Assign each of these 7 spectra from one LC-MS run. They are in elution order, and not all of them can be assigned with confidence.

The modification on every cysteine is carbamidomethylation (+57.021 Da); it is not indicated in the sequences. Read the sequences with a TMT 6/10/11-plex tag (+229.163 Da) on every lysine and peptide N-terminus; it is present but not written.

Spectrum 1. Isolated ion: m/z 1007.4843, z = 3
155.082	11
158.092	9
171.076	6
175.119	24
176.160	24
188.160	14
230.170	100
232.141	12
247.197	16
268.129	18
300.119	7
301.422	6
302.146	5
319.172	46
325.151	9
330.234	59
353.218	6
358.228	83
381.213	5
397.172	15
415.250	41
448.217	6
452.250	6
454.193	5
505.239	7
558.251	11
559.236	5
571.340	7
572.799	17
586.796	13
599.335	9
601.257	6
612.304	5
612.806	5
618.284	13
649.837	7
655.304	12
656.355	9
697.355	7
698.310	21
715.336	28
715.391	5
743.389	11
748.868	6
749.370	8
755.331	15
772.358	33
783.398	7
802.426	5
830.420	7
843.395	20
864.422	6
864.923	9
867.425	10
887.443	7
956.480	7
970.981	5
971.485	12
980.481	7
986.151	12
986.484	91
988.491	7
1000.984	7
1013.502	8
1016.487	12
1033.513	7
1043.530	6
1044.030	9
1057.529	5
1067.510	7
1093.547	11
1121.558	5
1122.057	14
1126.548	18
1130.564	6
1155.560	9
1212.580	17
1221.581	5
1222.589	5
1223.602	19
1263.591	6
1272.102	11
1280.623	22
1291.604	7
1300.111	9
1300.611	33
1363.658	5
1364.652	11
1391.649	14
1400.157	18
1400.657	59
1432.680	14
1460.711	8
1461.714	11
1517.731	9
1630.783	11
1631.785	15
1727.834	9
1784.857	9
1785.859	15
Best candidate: QGPSGSSGERGPP(+15.99)GPM(+15.99)GPP(+15.99)GLAGPP(+15.99)GESGR - low or QGPSGSSGERGPP(+15.99)GP(+15.99)MGPP(+15.99)GLAGPP(+15.99)GESGR - very low
Same sequence; the site is what is uncertain.
Fragment matches for the leading candidate: 175.119 y1, 232.141 y2, 319.172 y3, 448.217 y4, 505.239 y5, 618.284 y6, 715.336 y7, 772.358 y8, 843.395 y9, 956.480 y10, 1013.502 y11, 1126.548 y12, 1223.602 y13, 612.304 y13²⁺, 1280.623 y14, 1067.510 y22²⁺, 358.228 b1, 415.250 b2, 599.335 b4, 656.355 b5, 743.389 b6, 830.420 b7, 887.443 b8, 1016.487 b9, 586.796 b10²⁺, 748.868 b14²⁺, 158.092 y1-NH3, 302.146 y3-NH3, 601.257 y6-NH3, 698.310 y7-NH3, 755.331 y8-NH3, 1263.591 y14-NH3, 1363.658 y15-CH4SO, 1460.711 y16-CH4SO, 1517.731 y17-CH4SO, 1630.783 y18-CH4SO, 1727.834 y19-CH4SO, 1784.857 y20-CH4SO, 1155.560 b10-NH3, 1212.580 b11-NH3, 330.234 a1, 571.340 a4, 715.391 a6, 802.426 a7, 988.491 a9, 986.151 prec-CH4SO³⁺, 155.082 internal GP, 171.076 internal P(+15.99)G, 268.129 internal GPP(+15.99), 300.119 internal P(+15.99)GE, 325.151 internal GPP(+15.99)G, 381.213 internal PP(+15.99)GL, 397.172 internal PP(+15.99)GE, 452.250 internal PP(+15.99)GLA, 230.170 intact tag, 612.806 y13²⁺ isotope, 749.370 b14²⁺ isotope, 1461.714 y16-CH4SO isotope, 1631.785 y18-CH4SO isotope, 1785.859 y20-CH4SO isotope

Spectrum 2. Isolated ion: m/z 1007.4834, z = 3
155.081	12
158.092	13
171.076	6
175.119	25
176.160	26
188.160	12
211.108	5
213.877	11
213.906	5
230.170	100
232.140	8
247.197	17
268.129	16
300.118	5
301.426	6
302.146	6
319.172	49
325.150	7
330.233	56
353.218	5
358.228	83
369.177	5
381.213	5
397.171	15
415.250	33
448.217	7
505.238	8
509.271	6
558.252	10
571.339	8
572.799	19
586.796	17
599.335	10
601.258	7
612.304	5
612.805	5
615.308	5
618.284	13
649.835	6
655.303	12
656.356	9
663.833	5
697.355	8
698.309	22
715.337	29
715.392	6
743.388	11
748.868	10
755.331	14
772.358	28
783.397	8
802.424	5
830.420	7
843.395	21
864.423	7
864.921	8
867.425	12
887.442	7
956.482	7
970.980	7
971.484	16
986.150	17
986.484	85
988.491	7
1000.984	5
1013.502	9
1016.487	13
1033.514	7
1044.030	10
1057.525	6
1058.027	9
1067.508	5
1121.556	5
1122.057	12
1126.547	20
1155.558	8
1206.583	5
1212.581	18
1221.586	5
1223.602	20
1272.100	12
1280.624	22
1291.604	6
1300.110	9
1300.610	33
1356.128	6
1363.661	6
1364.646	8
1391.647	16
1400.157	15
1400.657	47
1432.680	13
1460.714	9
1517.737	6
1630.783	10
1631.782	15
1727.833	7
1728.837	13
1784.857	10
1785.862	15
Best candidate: QGPSGSSGERGPP(+15.99)GPM(+15.99)GPP(+15.99)GLAGPP(+15.99)GESGR - low or QGPSGSSGERGPP(+15.99)GP(+15.99)MGPP(+15.99)GLAGPP(+15.99)GESGR - very low
Same sequence; the site is what is uncertain.
Fragment matches for the leading candidate: 175.119 y1, 232.140 y2, 319.172 y3, 448.217 y4, 505.238 y5, 618.284 y6, 715.337 y7, 772.358 y8, 843.395 y9, 956.482 y10, 1013.502 y11, 1126.547 y12, 1223.602 y13, 612.304 y13²⁺, 1280.624 y14, 1067.508 y22²⁺, 358.228 b1, 415.250 b2, 599.335 b4, 656.356 b5, 743.388 b6, 830.420 b7, 887.442 b8, 1016.487 b9, 586.796 b10²⁺, 615.308 b11²⁺, 663.833 b12²⁺, 748.868 b14²⁺, 158.092 y1-NH3, 302.146 y3-NH3, 601.258 y6-NH3, 698.309 y7-NH3, 755.331 y8-NH3, 1206.583 y13-NH3, 1363.661 y15-CH4SO, 1460.714 y16-CH4SO, 1517.737 y17-CH4SO, 1630.783 y18-CH4SO, 1727.833 y19-CH4SO, 1784.857 y20-CH4SO, 1155.558 b10-NH3, 1212.581 b11-NH3, 330.233 a1, 571.339 a4, 715.392 a6, 802.424 a7, 988.491 a9, 986.150 prec-CH4SO³⁺, 155.081 internal GP, 171.076 internal P(+15.99)G, 211.108 internal PP(+15.99), 268.129 internal GPP(+15.99), 300.118 internal P(+15.99)GE, 325.150 internal GPP(+15.99)G, 381.213 internal PP(+15.99)GL, 397.171 internal PP(+15.99)GE, 509.271 internal PP(+15.99)GLAG, 230.170 intact tag, 612.805 y13²⁺ isotope, 1631.782 y18-CH4SO isotope, 1728.837 y19-CH4SO isotope, 1785.862 y20-CH4SO isotope

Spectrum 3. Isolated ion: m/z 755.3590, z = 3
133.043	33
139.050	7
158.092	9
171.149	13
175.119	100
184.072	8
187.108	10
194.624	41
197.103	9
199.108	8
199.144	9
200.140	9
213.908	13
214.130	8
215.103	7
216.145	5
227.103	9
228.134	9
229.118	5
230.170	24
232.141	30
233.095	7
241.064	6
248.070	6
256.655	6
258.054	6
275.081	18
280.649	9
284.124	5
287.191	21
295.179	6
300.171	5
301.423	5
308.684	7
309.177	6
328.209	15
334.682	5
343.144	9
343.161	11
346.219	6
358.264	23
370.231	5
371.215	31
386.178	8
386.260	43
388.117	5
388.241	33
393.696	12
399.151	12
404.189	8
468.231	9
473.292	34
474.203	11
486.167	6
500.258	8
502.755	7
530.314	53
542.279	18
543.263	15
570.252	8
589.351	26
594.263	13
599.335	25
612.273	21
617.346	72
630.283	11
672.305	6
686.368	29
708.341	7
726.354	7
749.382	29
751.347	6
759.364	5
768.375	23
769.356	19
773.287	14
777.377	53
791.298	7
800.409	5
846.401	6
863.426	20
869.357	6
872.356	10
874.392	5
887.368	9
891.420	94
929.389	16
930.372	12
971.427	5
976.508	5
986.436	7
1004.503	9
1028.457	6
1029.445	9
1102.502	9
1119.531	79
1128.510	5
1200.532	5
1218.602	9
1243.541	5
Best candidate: GVSGSCNIDVVCPEGDGRR as its M+1 isotope - very low
Fragment matches: 175.119 y1, 388.241 y3, 194.624 y3²⁺, 280.649 y5²⁺, 393.696 y7²⁺, 287.191 b1, 386.260 b2, 473.292 b3, 530.314 b4, 617.346 b5, 777.377 b6, 891.420 b7, 1004.503 b8, 1119.531 b9, 1218.602 b10, 158.092 y1-NH3, 370.231 y3-H2O, 371.215 y3-NH3, 542.279 y5-H2O, 543.263 y5-NH3, 672.305 y6-NH3, 768.375 y7-H2O, 769.356 y7-NH3, 929.389 y8-NH3, 1028.457 y9-NH3, 599.335 b5-H2O, 759.364 b6-H2O, 874.392 b7-NH3, 1102.502 b9-NH3, 358.264 a2, 589.351 a5, 749.382 a6, 863.426 a7, 976.508 a8, 171.149 internal VV-CO, 187.108 internal VS, 199.108 internal PE-CO, 199.144 internal VV, 200.140 internal NI-CO, 214.130 internal GR, 215.103 internal DV, 227.103 internal PE, 228.134 internal NI, 229.118 internal ID, 248.070 internal SC, 275.081 internal CN, 284.124 internal PEG, 343.161 internal NID, 386.178 internal GDGR, 399.151 internal PEGD, 474.203 internal DVVC, 612.273 internal PEGDGR, 133.043 imm. C(cam), 230.170 intact tag

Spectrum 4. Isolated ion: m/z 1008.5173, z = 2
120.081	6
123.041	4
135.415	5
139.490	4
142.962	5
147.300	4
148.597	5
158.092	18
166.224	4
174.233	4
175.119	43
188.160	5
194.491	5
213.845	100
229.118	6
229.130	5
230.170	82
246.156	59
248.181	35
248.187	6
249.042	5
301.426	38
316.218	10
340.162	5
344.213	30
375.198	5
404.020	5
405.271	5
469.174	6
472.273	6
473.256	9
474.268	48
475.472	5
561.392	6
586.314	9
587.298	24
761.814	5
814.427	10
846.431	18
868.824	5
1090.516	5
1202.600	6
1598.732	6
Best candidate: NQN(+0.98)INLENSLGDVEAR - low or NQ(+0.98)NINLENSLGDVEAR - low or NQNIN(+0.98)LENSLGDVEAR - very low
Same sequence; the site is what is uncertain.
Fragment matches for the leading candidate: 175.119 y1, 246.156 y2, 375.198 y3, 474.268 y4, 846.431 y8, 1202.600 y11, 344.213 b1, 472.273 b2, 587.298 b3, 814.427 b5, 158.092 y1-NH3, 229.130 y2-NH3, 316.218 a1, 229.118 internal N(+0.98)I, 230.170 intact tag

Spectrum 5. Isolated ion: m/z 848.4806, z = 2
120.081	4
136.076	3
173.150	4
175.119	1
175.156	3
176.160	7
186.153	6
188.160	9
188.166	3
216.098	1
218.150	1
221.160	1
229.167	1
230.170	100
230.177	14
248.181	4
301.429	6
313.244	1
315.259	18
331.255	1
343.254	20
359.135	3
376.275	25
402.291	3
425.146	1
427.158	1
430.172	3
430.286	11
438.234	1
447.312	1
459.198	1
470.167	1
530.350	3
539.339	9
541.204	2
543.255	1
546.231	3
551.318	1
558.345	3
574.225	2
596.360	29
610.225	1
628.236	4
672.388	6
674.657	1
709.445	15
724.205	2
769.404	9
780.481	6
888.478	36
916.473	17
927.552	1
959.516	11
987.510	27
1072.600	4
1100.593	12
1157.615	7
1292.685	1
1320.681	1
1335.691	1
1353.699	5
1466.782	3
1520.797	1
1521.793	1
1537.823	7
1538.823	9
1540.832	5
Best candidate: LSQNN(-17.03)FALGYK - moderate
Fragment matches: 376.275 y1, 539.339 y2, 596.360 y3, 709.445 y4, 780.481 y5, 927.552 y6, 1353.699 y10, 343.254 b1, 430.286 b2, 558.345 b3, 672.388 b4, 769.404 b5, 916.473 b6, 987.510 b7, 1100.593 b8, 1157.615 b9, 1320.681 b10, 1335.691 y10-H2O, 315.259 a1, 402.291 a2, 530.350 a3, 888.478 a6, 959.516 a7, 1072.600 a8, 1292.685 a10, 216.098 internal SQ, 359.135 internal NN(-17.03)F, 427.158 internal SQNN(-17.03), 430.172 internal NN(-17.03)FA, 120.081 imm. F, 136.076 imm. Y, 230.170 intact tag

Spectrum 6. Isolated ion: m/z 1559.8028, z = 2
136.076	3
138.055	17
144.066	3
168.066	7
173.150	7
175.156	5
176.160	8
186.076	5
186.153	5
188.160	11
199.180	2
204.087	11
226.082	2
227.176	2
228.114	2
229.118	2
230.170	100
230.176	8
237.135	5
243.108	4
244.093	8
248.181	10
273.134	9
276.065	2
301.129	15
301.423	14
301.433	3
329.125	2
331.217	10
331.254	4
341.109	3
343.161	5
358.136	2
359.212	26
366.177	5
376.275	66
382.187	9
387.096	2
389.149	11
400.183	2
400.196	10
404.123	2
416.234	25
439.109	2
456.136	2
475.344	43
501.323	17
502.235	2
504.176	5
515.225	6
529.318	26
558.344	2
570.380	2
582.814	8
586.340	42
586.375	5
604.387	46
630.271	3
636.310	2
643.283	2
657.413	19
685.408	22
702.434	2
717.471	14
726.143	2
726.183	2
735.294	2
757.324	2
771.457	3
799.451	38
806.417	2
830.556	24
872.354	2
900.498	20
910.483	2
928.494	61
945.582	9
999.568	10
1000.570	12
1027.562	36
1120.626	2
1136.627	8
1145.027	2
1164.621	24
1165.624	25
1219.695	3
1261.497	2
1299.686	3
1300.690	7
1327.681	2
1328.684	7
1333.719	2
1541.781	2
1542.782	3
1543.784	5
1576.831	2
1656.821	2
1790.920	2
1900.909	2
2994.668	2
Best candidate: EGLGVNEVHYVDN(+0.98)QDCIDLIEVK as its M+1 isotope - moderate or EGLGVNEVHYVDNQ(+0.98)DCIDLIEVK as its M+1 isotope - very low
Fragment matches for the leading candidate: 376.275 y1, 475.344 y2, 604.387 y3, 717.471 y4, 830.556 y5, 945.582 y6, 1333.719 y9, 1790.920 y13, 359.212 b1, 416.234 b2, 529.318 b3, 586.340 b4, 685.408 b5, 799.451 b6, 928.494 b7, 1027.562 b8, 1164.621 b9, 1327.681 b10, 1541.781 b12, 1656.821 b13, 586.375 y3-H2O, 910.483 b7-H2O, 331.217 a1, 501.323 a3, 558.344 a4, 657.413 a5, 771.457 a6, 900.498 a7, 999.568 a8, 1136.627 a9, 1299.686 a10, 199.180 internal LI-CO, 226.082 internal NE-H2O, 227.176 internal LI, 229.118 internal EV, 237.135 internal VH, 244.093 internal NE, 273.134 internal HY-CO, 276.065 internal DC, 301.129 internal HY, 343.161 internal VNE, 366.177 internal EVH, 389.149 internal DCI, 400.183 internal GVNE, 400.196 internal VHY, 404.123 internal QDC, 502.235 internal CIDL, 504.176 internal DCID, 515.225 internal HYVD, 136.076 imm. Y, 230.170 intact tag, 1000.570 a8 isotope, 1165.624 b9 isotope, 1300.690 a10 isotope, 1328.684 b10 isotope, 1542.782 b12 isotope, 1543.784 b12 2nd isotope

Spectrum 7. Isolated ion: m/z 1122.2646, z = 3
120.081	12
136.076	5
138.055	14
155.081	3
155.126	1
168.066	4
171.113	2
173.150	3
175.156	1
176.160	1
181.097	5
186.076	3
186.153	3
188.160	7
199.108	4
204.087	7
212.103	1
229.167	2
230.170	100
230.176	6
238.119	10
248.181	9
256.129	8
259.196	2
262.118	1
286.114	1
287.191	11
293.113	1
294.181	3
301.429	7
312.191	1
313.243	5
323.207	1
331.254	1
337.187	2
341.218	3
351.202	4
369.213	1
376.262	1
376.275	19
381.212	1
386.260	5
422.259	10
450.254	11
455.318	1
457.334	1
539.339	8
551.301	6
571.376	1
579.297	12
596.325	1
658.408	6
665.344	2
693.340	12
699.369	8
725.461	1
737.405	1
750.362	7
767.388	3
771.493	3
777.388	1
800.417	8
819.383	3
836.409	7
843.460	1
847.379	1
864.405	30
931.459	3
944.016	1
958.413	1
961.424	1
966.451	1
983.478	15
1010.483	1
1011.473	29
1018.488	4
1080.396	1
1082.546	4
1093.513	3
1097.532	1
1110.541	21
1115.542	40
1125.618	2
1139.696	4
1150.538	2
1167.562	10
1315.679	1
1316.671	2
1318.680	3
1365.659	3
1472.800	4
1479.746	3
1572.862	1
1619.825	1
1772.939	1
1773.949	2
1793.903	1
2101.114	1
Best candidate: GYENGNFVGPTIISNVKPSMTCYK as its M+1 isotope - high
Calculated mass: 3362.7612 Da | Bond coverage: 20 of 23 | Order not fixed by the main ion series: P10-T11, N15-V16
Fragment matches: 376.275 y1, 539.339 y2, 699.369 y3, 800.417 y4, 931.459 y5, 1018.488 y6, 1115.542 y7, 1472.800 y8, 843.460 y10²⁺, 1772.939 y11, 287.191 b1, 450.254 b2, 579.297 b3, 693.340 b4, 750.362 b5, 864.405 b6, 1011.473 b7, 1110.541 b8, 1167.562 b9, 1365.659 b11, 1097.532 y7-H2O, 847.379 b6-NH3, 1093.513 b8-NH3, 1150.538 b9-NH3, 259.196 a1, 422.259 a2, 551.301 a3, 665.344 a4, 836.409 a6, 983.478 a7, 1082.546 a8, 155.081 internal GP, 171.113 internal PT-CO, 181.097 internal PT-H2O, 199.108 internal PT, 238.119 internal GPT-H2O, 256.129 internal GPT, 262.118 internal NF, 286.114 internal NGN, 293.113 internal YE, 294.181 internal PTI-H2O, 312.191 internal PTI, 369.213 internal GPTI, 455.318 internal KP, 457.334 internal VK, 571.376 internal NVK, 658.408 internal SNVK, 120.081 imm. F, 136.076 imm. Y, 230.170 intact tag, 1773.949 y11 isotope

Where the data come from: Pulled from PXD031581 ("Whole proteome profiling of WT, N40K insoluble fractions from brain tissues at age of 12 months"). Sample origin: Mus musculus. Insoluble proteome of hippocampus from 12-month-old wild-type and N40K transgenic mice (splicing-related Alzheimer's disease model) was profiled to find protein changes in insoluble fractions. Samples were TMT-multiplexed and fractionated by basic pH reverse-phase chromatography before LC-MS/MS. Sample details: run type: fraction series; material: hippocampus; time: 12 months of age; extract: RIPA-insoluble fraction (8 M urea, 2% SDS); tmt mix: wild type and N40K transgenic; fraction: 28. The proteins were cleaved with trypsin. MS instrument: Q Exactive HF | fragmentation: HCD.